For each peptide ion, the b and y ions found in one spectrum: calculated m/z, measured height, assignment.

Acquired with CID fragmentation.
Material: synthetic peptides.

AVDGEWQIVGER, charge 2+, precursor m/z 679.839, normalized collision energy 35
[286.1397, 70] (b3)
[304.1616, 60] (y2)
[343.1612, 40] (b4)
[361.1830, 860] (y3)
[444.2403, 80] (y7(2+))
[460.2514, 700] (y4)
[472.2038, 190] (b5)
[537.2723, 20] (y9(2+))
[573.3355, 530] (y5)
[594.7858, 360] (y10(2+))
[644.3200, 70] (y11(2+))
[658.2831, 220] (b6)
[701.3940, 560] (y6)
[786.3417, 260] (b7)
[887.4734, 1000] (y7)
[899.4258, 490] (b8)
[998.4942, 720] (b9)
[1016.5160, 90] (y8)
[1055.5156, 80] (b10)
[1073.5375, 250] (y9)
[1184.5582, 130] (b11)
[1188.5643, 380] (y10)

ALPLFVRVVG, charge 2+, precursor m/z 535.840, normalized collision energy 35
[175.1077, 10] (y2)
[185.1284, 10] (b2)
[395.2653, 20] (b4)
[430.2773, 20] (y4)
[443.7791, 1000] (y8(2+))
[448.7895, 100] (b8(2+))
[498.3237, 570] (b9(2+))
[500.3211, 10] (y9(2+))
[529.3456, 30] (y5)
[641.4021, 20] (b6)
[676.4141, 50] (y6)
[797.5032, 20] (b7)
[886.5509, 50] (y8)
[896.5717, 130] (b8)

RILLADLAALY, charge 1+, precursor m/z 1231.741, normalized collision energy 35
[366.2024, 10] (y3)
[496.3606, 20] (b4)
[550.3235, 30] (y5)
[567.3977, 60] (b5)
[665.3505, 280] (y6)
[682.4246, 1000] (b6)
[795.5087, 40] (b7)
[849.4716, 80] (y8)
[866.5458, 50] (b8)
[937.5829, 100] (b9)
[1050.6670, 210] (b10)

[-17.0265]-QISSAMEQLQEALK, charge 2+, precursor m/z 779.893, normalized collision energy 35
[225.1234, 20] (b2)
[260.1969, 100] (y2)
[312.1554, 80] (b3)
[331.2340, 170] (y3)
[399.1874, 40] (b4)
[460.2766, 590] (y4)
[470.2245, 490] (b5)
[479.7638, 10] (y8(2+))
[545.2841, 30] (y9(2+))
[580.8026, 70] (y10(2+))
[588.3351, 630] (y5)
[601.2650, 430] (b6)
[624.3187, 240] (y11(2+))
[667.8347, 420] (y12(2+))
[701.4192, 490] (y6)
[724.3767, 30] (y13(2+))
[730.3076, 470] (b7)
[829.4778, 740] (y7)
[858.3662, 160] (b8)
[958.5204, 1000] (y8)
[971.4503, 910] (b9)
[1089.5609, 610] (y9)
[1099.5088, 160] (b10)
[1160.5980, 120] (y10)
[1228.5514, 230] (b11)
[1247.6300, 10] (y11)
[1299.5885, 310] (b12)
[1412.6726, 710] (b13)

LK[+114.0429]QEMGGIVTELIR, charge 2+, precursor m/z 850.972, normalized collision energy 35
[288.2030, 50] (y2)
[356.2292, 200] (b2)
[401.2871, 150] (y3)
[429.7105, 10] (b7(2+))
[484.2878, 210] (b3)
[486.2526, 40] (b8(2+))
[530.3297, 160] (y4)
[544.8102, 10] (y10(2+))
[586.3106, 20] (b10(2+))
[609.3315, 20] (y11(2+))
[613.3304, 130] (b4)
[631.3774, 530] (y5)
[650.8319, 10] (b11(2+))
[673.3608, 20] (y12(2+))
[707.3740, 10] (b12(2+))
[730.4457, 570] (y6)
[744.3709, 310] (b5)
[763.9160, 20] (b13(2+))
[794.4298, 420] (y13(2+))
[801.3923, 130] (b6)
[843.5298, 90] (y7)
[858.4138, 20] (b7)
[900.5513, 290] (y8)
[957.5728, 1000] (y9)
[971.4979, 260] (b8)
[1070.5663, 260] (b9)
[1088.6133, 550] (y10)
[1171.6140, 80] (b10)
[1217.6559, 510] (y11)
[1300.6566, 90] (b11)
[1345.7144, 940] (y12)
[1413.7406, 80] (b12)
[1526.8247, 120] (b13)

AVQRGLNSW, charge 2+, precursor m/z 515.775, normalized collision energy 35
[171.1128, 160] (b2)
[205.0972, 600] (y1)
[228.1399, 30] (b4(2+))
[256.6506, 20] (b5(2+))
[292.1292, 790] (y2)
[299.1714, 60] (b3)
[313.1927, 10] (b6(2+))
[366.6930, 40] (y6(2+))
[370.2141, 30] (b7(2+))
[406.1721, 390] (y3)
[413.7301, 300] (b8(2+))
[430.7223, 690] (y7(2+))
[455.2725, 290] (b4)
[480.2565, 170] (y8(2+))
[576.2776, 170] (y5)
[625.3780, 930] (b6)
[732.3787, 170] (y6)
[739.4210, 1000] (b7)
[826.4530, 960] (b8)
[860.4373, 480] (y7)

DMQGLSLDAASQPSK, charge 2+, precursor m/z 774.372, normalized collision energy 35
[234.1448, 20] (y2)
[247.0747, 10] (b2)
[331.1976, 540] (y3)
[375.1333, 50] (b3)
[432.1548, 70] (b4)
[459.2562, 100] (y4)
[545.2388, 240] (b5)
[546.2882, 450] (y5)
[587.3091, 10] (y12(2+))
[617.3253, 210] (y6)
[632.2708, 110] (b6)
[651.3384, 310] (y13(2+))
[688.3624, 170] (y7)
[716.8586, 20] (y14(2+))
[745.3549, 130] (b7)
[803.3893, 480] (y8)
[860.3818, 90] (b8)
[916.4734, 300] (y9)
[931.4189, 130] (b9)
[1002.4561, 300] (b10)
[1003.5055, 1000] (y10)
[1089.4882, 180] (b11)
[1116.5895, 70] (y11)
[1173.6110, 250] (y12)
[1217.5466, 500] (b12)
[1301.6696, 20] (y13)
[1314.5995, 10] (b13)
[1401.6315, 50] (b14)

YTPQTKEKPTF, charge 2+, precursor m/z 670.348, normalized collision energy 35
[265.1183, 20] (b2)
[364.1867, 70] (y3)
[489.7664, 20] (y8(2+))
[490.2296, 10] (b4)
[492.2816, 30] (y4)
[537.2849, 30] (b9(2+))
[538.2928, 1000] (y9(2+))
[587.8088, 70] (b10(2+))
[588.8166, 40] (y10(2+))
[591.2773, 20] (b5)
[621.3243, 40] (y5)
[749.4192, 10] (y6)
[848.4149, 30] (b7)
[850.4669, 30] (y7)
[976.5098, 70] (b8)
[1075.5782, 70] (y9)

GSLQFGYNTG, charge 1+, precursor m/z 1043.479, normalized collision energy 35
[454.1932, 23] (y4)
[511.2147, 46] (y5)
[533.2719, 172] (b5)
[590.2933, 126] (b6)
[658.2831, 644] (y6)
[753.3566, 954] (b7)
[786.3417, 310] (y7)
[867.3995, 632] (b8)
[899.4258, 195] (y8)
[968.4472, 1000] (b9)

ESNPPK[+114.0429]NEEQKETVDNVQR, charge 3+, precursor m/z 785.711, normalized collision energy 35
[303.1775, 42] (y2)
[516.2889, 375] (y4)
[544.7884, 125] (y9(2+))
[608.8177, 167] (y10(2+))
[631.3158, 458] (y5)
[673.3389, 125] (y11(2+))
[698.3286, 42] (b11(2+))
[730.3842, 292] (y6)
[737.8602, 250] (y12(2+))
[762.8499, 125] (b12(2+))
[767.3682, 333] (b6)
[794.8817, 375] (y13(2+))
[831.4319, 333] (y7)
[862.9080, 42] (b14(2+))
[915.9507, 125] (y14(2+))
[920.4214, 42] (b15(2+))
[960.4745, 167] (y8)
[964.4771, 667] (y15(2+))
[1013.0034, 1000] (y16(2+))
[1070.0249, 83] (y17(2+))
[1091.0063, 83] (b18(2+))

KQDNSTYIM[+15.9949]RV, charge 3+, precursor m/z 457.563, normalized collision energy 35
[267.6570, 306] (y4(2+))
[274.1874, 56] (y2)
[287.1350, 28] (b5(2+))
[337.6588, 250] (b6(2+))
[349.1887, 806] (y5(2+))
[399.7126, 222] (y6(2+))
[419.1905, 222] (b7(2+))
[421.2228, 500] (y3)
[443.2286, 83] (y7(2+))
[475.7325, 250] (b8(2+))
[486.2307, 28] (b4)
[534.3068, 1000] (y4)
[549.2502, 83] (b9(2+))
[573.2627, 111] (b5)
[627.3008, 83] (b10(2+))
[674.3104, 389] (b6)
[697.3702, 722] (y5)
[798.4178, 28] (y6)
[837.3737, 167] (b7)

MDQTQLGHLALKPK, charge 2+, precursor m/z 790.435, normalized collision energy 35
[244.1656, 190] (y2)
[372.2605, 120] (y3)
[375.1333, 30] (b3)
[456.2056, 20] (b8(2+))
[476.1810, 50] (b4)
[485.3446, 70] (y4)
[488.8188, 20] (y9(2+))
[548.2662, 20] (b10(2+))
[552.8480, 10] (y10(2+))
[556.3817, 190] (y5)
[603.3719, 90] (y11(2+))
[604.2396, 60] (b5)
[667.4012, 620] (y12(2+))
[668.8557, 30] (b12(2+))
[669.4658, 170] (y6)
[717.3236, 250] (b6)
[724.9146, 120] (y13(2+))
[774.3451, 50] (b7)
[806.5247, 120] (y7)
[863.5461, 570] (y8)
[911.4040, 160] (b8)
[976.6302, 370] (y9)
[1024.4880, 300] (b9)
[1095.5251, 330] (b10)
[1104.6888, 140] (y10)
[1205.7365, 130] (y11)
[1208.6093, 710] (b11)
[1333.7950, 10] (y12)
[1336.7042, 1000] (b12)

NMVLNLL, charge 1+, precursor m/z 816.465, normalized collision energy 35
[345.1591, 80] (b3)
[359.2289, 10] (y3)
[458.2432, 80] (b4)
[472.3130, 80] (y4)
[571.3813, 60] (y5)
[572.2861, 130] (b5)
[685.3702, 1000] (b6)

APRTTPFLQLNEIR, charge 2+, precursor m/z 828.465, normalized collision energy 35
[288.2030, 390] (y2)
[325.1983, 60] (b3)
[417.2456, 30] (y3)
[426.2459, 30] (b4)
[442.7531, 10] (b8(2+))
[506.7823, 40] (b9(2+))
[527.2936, 90] (b5)
[531.2885, 40] (y4)
[563.3244, 30] (b10(2+))
[565.3218, 20] (y9(2+))
[620.3458, 100] (b11(2+))
[624.3464, 20] (b6)
[644.3726, 110] (y5)
[666.3695, 10] (y11(2+))
[684.8671, 90] (b12(2+))
[741.4092, 20] (b13(2+))
[744.4201, 550] (y12(2+))
[771.4148, 100] (b7)
[772.4312, 150] (y6)
[792.9465, 110] (y13(2+))
[884.4988, 140] (b8)
[885.5153, 110] (y7)
[1012.5574, 180] (b9)
[1032.5836, 30] (y8)
[1125.6415, 140] (b10)
[1129.6365, 750] (y9)
[1230.6841, 200] (y10)
[1239.6844, 90] (b11)
[1331.7318, 380] (y11)
[1368.7271, 1000] (b12)
[1481.8110, 240] (b13)